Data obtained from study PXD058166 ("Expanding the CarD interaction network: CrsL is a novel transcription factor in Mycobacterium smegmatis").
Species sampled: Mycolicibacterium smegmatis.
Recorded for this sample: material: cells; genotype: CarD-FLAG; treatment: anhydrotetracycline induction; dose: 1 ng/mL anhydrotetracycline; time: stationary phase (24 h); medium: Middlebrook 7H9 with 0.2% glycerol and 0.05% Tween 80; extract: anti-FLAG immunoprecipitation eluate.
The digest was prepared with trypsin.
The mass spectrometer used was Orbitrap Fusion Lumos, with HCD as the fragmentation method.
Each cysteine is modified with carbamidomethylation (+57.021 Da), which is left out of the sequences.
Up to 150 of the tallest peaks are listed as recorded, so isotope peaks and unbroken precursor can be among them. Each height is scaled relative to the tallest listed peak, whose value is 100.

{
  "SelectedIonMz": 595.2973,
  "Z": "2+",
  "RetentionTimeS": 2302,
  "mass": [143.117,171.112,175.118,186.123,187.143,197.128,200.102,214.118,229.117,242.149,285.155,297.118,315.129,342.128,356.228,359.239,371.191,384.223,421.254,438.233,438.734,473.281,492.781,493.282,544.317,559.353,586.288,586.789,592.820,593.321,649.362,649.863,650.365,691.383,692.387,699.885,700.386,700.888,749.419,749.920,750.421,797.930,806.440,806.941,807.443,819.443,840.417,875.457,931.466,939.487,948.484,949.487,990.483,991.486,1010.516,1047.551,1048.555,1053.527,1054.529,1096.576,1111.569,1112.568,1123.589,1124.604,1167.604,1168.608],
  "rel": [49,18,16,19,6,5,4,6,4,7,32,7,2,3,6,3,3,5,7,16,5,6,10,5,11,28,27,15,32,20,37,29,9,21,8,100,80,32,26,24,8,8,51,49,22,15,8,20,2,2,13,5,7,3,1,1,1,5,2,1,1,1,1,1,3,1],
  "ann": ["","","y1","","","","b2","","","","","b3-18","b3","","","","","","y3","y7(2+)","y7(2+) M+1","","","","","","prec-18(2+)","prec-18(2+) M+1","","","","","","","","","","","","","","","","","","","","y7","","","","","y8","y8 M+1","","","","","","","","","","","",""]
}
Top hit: QADPDELFVR
Chance of being right: 90%
Elemental formula: C52H80N14O18; Precursor mass error: +2.1 ppm; Backbone bonds with an ion: 4 of 9; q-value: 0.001; Species: Mycolicibacterium smegmatis; Observed mass: 1188.580 Da
Probably co-isolated: AAVEQFANALR (2+), giving b3 242.149, y3 359.239, b4 371.191, y4 473.281, y5 544.317, y6 691.383, y7 819.443, y8 948.484, y9 1047.551